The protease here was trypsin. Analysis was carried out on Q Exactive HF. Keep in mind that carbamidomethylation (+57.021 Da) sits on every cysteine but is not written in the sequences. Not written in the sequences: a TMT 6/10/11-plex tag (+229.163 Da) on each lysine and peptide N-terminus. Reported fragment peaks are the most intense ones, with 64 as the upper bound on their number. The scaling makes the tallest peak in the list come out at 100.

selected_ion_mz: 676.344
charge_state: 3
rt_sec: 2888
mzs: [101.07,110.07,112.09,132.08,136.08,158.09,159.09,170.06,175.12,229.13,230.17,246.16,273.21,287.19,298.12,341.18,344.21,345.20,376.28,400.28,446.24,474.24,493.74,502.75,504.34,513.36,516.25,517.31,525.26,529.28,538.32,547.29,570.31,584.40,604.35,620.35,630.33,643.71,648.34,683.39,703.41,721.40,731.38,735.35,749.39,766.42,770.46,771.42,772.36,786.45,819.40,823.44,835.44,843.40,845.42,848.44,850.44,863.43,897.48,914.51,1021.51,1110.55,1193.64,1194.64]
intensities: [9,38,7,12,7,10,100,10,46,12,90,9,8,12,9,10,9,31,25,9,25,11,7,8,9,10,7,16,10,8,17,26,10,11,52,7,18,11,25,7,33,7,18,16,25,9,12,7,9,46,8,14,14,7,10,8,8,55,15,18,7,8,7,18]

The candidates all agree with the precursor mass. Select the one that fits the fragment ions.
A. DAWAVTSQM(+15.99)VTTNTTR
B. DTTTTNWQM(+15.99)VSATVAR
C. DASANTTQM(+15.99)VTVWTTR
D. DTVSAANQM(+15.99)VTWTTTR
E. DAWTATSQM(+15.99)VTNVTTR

B

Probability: 99%
Fragment annotation: 101.07 [Imm-Q], 112.09 [Imm-R-17], 158.09 [y1-17], 159.09 [Imm-W], 175.12 [y1], 229.13 [y2-17], 230.17 [whole tag], 246.16 [y2], 345.20 [b1], 446.24 [b2], 517.31 [y5], 529.28 [b3-18], 547.29 [b3], 604.35 [y6], 620.35 [a4], 630.33 [b4-18], 648.34 [b4], 703.41 [y7], 721.40 [a5], 731.38 [b5-18], 749.39 [b5], 786.45 [y8-64], 835.44 [a6], 845.42 [b6-18], 850.44 [y8], 863.43 [b6], 914.51 [y9-64]